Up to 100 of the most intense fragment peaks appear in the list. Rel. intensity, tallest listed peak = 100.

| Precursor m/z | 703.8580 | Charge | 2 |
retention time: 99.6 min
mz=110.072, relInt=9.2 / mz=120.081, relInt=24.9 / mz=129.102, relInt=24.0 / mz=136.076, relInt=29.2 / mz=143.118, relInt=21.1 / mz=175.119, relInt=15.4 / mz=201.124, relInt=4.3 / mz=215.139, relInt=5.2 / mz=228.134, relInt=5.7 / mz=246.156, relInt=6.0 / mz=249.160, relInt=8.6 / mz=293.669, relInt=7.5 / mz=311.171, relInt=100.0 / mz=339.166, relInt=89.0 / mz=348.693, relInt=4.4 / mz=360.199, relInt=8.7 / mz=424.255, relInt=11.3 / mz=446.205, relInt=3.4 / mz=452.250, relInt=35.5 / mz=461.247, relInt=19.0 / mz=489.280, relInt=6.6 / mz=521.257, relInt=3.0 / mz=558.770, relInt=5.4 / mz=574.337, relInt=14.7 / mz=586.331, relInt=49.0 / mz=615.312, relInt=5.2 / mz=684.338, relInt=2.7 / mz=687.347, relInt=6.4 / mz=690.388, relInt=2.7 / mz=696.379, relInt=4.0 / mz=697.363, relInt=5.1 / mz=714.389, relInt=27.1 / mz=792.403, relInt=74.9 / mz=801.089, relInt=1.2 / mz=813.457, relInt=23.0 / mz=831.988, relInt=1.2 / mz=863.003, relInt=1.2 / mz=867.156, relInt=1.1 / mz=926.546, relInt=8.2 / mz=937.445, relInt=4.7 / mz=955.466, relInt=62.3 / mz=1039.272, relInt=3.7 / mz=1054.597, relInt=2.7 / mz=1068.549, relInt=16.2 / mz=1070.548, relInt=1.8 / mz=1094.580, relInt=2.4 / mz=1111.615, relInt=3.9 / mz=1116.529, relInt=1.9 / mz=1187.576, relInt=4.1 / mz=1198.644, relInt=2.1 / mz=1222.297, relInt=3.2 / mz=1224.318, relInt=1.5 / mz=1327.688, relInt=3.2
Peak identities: 136.076 (imm(Y)) | 175.119 (y1) | 215.139 (internal LT) | 228.134 (internal GGI) | 246.156 (y2) | 311.171 (a4) | 339.166 (b4) | 360.199 (y3) | 424.255 (a5) | 452.250 (b5) | 461.247 (y4) | 615.312 (b6) | 684.338 (b7-H2O) | 792.403 (y7) | 955.466 (y8) | 1068.549 (y9)
Proposed sequence: (pyro)-QGGILYSMLTNAR
Estimated probability: 99%
Mods: cyclisation to pyroglutamate on the N-terminus | Formula: C61H99N17O19S | Theoretical neutral mass: 1405.7024 Da | Protein match: Nuclear receptor subfamily 0 group B member 1 (Nr0b1, Q61066) | Position in protein: 76-88 | Organism: Mus musculus | Stretches of unproven order: Q1-I4, S7-L9

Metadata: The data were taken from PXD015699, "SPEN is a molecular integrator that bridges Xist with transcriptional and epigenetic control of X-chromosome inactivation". The sample was taken from Mus musculus. Sample details: material: nuclear extract; extract: GFP-trap immunoprecipitate. Protein cleavage by trypsin. Run on Q Exactive HF-X, fragmented with HCD.